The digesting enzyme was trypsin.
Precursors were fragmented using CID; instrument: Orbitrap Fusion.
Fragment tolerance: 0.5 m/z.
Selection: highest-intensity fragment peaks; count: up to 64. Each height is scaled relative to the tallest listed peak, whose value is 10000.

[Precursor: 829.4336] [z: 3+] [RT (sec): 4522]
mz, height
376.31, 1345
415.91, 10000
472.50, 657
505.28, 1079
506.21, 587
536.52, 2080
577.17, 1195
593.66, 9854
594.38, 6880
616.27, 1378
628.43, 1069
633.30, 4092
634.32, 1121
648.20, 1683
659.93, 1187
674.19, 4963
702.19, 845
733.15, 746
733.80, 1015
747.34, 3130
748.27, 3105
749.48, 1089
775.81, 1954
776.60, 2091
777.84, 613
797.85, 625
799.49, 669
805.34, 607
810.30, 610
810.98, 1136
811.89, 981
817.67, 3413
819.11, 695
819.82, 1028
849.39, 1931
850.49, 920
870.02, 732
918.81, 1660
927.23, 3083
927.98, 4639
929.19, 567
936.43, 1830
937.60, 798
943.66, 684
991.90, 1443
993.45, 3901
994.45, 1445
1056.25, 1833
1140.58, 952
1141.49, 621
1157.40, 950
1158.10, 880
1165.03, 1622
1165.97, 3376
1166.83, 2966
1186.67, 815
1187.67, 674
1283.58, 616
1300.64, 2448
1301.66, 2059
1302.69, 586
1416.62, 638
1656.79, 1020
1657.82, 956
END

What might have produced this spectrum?
- (tmt)-K(tmt)QDLQDC(cam)FGSTDQEK(tmt) [secure, 99%]

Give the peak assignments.
b3²⁺ 415.91
b6²⁺ 593.66
b7²⁺ 674.19
y3 633.30
y7 993.45
b8²⁺ 747.34
b12²⁺ 927.23
y9 1300.64
b5²⁺ 536.52
y9 13C 1301.66
b9²⁺ 775.81
y5 849.39
b14²⁺ 1056.25
y6 936.43
y7 13C 994.45
b13²⁺ 991.90
y3-NH3 616.27
y1 376.31
y3 13C 634.32
y2 505.28
y12-H2O²⁺ or b10²⁺ 819.82
y12 1656.79
y12 13C 1657.82
y8 1140.58
y5 13C 850.49
b6 1186.67
y6 13C 937.60
b11²⁺ 870.02
b4 943.66
b6 13C 1187.67
b4²⁺ 472.50
y8 13C 1141.49
y9-NH3 1283.58
b10-H2O²⁺ 810.30

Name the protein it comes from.
Ribosome maturation protein SBDS (PAPYR_10528, A0ABQ8U9J8), residues 69 to 83 (shared; other genes: 1).

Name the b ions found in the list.
b3, b4, b5, b6, b7, b8, b9, b11, b12, b13 and b14.

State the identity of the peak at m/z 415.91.
It is b3²⁺ at m/z 415.91: the first 3 residues (KQD), charge 2+.

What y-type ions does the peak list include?
y1, y2, y3, y5, y6, y7, y8, y9 and y12.